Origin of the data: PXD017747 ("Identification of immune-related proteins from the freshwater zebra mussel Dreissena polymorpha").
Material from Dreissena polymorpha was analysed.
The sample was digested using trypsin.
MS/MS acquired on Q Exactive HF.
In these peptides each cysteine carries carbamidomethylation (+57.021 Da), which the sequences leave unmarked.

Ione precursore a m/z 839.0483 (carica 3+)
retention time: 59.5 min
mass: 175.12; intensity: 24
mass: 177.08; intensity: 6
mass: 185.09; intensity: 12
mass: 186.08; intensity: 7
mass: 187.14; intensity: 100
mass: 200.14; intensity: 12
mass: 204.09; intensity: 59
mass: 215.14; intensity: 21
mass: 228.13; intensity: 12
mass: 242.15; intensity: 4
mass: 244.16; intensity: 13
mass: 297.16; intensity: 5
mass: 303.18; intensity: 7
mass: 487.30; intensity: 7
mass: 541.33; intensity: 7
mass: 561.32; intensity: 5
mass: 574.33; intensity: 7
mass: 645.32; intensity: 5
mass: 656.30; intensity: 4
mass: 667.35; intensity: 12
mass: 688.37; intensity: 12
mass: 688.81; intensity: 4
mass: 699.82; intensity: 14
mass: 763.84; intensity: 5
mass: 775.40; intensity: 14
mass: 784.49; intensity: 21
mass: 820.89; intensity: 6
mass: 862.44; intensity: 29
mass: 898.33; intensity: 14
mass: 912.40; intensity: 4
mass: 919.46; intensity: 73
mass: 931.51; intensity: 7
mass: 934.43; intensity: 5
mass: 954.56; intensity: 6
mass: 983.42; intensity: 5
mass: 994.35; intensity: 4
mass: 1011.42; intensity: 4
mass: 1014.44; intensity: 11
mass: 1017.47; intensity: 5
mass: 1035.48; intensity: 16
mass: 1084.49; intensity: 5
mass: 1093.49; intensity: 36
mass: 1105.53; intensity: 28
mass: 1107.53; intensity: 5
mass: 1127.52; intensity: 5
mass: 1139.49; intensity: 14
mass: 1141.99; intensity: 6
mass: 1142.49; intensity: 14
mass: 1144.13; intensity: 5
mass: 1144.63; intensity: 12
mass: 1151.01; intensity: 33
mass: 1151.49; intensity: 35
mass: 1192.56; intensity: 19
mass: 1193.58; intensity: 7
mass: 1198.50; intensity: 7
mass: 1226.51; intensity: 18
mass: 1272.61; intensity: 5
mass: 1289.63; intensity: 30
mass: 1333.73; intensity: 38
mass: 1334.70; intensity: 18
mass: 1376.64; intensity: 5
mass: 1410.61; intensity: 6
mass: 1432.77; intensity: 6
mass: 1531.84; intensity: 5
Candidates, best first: unknown